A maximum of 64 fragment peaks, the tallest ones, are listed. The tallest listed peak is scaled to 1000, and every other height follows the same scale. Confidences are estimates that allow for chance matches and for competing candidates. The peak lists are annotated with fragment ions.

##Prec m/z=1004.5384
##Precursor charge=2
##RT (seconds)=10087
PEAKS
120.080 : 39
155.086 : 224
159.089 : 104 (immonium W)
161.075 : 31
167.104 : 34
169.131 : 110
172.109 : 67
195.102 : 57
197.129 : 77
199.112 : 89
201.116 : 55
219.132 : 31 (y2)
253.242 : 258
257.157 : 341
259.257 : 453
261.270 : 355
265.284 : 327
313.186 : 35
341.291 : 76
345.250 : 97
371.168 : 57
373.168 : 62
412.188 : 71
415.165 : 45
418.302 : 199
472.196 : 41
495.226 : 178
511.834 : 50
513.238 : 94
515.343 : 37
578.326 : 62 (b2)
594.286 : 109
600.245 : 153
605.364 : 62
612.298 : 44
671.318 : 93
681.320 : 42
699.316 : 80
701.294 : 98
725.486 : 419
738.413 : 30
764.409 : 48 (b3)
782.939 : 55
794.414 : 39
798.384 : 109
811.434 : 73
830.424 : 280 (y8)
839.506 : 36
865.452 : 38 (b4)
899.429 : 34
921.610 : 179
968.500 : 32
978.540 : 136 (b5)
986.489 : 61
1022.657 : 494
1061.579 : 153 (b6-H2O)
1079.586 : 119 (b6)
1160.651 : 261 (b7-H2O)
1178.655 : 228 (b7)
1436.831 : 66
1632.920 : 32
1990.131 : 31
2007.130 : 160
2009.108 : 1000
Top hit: (tmtpro)-C(cam)IWTITVPEGQTVSL, 0.95
Molecular formula: C84[13C]7H147N19[15N]2O27S; Calculated monoisotopic mass: 2007.0672 Da; Precursor mass error: -2.4 ppm; Cleavages seen: 7 of 14; Precursor neutral mass: 2007.062 Da; Termini: one end was not made by the enzyme; Order taken from the database: C1-I2, P8-V13, S14-L15

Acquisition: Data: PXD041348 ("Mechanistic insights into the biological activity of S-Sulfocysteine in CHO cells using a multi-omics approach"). organism=Cricetulus griseus. Experimental condition: run type: fraction series; strain: CHO-K1 GS; material: cells; extract: tryptic peptides, high pH reversed-phase fraction; fraction: fraction 3. The proteins were cleaved with trypsin. Instrument = timsTOF Pro.